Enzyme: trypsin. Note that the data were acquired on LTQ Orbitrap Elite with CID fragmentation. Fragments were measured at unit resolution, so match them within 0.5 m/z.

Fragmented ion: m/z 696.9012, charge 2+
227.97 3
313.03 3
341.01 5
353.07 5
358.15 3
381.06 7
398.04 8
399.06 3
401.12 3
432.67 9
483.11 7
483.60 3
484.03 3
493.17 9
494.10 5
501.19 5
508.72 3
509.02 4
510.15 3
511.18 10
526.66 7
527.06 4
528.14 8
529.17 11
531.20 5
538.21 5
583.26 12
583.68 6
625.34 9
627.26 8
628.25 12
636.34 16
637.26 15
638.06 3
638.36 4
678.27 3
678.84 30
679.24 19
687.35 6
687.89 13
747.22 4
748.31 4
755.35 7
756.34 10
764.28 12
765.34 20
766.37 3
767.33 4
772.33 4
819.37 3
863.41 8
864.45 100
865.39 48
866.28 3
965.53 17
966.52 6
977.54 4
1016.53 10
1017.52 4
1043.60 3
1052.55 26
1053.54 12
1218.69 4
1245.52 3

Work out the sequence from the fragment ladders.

The uncharged mass of the precursor at m/z 696.9012 (2+) is 1391.788 Da.

y series from the C-terminal end, starting value H2O + H+ (19.018):
y? 401.12: +382.10 = a gap of unknown composition
y? 538.21: +137.09 = H
y? 625.34: +87.13 = S
y? 767.33: +141.99 = a gap consistent with A + A
y? 864.45: +97.12 = P
y? 965.53: +101.08 = T
y? 1052.55: +87.02 = S
The gap from the last y ion to the whole peptide (MH+) is 340.25, which corresponds to a gap of unknown composition

From the N-terminus, the b series, with one proton (1.007) as its origin:
b? 227.97: +226.96 = a gap consistent with A + R, or K/Q + V, or L/I + N
b? 529.17: +301.20 = a gap consistent with D + W
b? 1218.69: +689.52 = a gap of unknown composition
MH+ - H2O - last b ion: 156.09 = R

Between the cleavages of b 227.97 and y 1052.55, by the precursor mass: 113.28 = L/I
Between the cleavages of b 1218.69 and y 401.12, by the precursor mass: 226.01 = a gap consistent with E + P, or L/I + L/I

Result: [226.96]LSTP[141.99]SH[226.01]R, incomplete where a mass is shown. Leu and Ile weigh the same, so both are written L.

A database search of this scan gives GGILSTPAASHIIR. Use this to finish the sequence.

226.96 Da is GGI, whose residues add up to 227.127.
141.99 Da is AA, whose residues add up to 142.074.
226.01 Da is II, whose residues add up to 226.168.
Peptide mass: 1391.788 Da (calculated).

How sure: firm
Ion assignments: 401.12 [y3], 538.21 [y4], 625.34 [y5], 767.33 [y7], 864.45 [y8], 432.67 [y8++], 965.53 [y9], 1052.55 [y10], 583.26 [y11++], 227.97 [b3], 529.17 [b6], 1218.69 [b13], 511.18 [b6-H2O], 501.19 [a6], 687.89 [precursor-H2O++], 865.39 [y8 isotope], 966.52 [y9 isotope], 1053.54 [y10 isotope]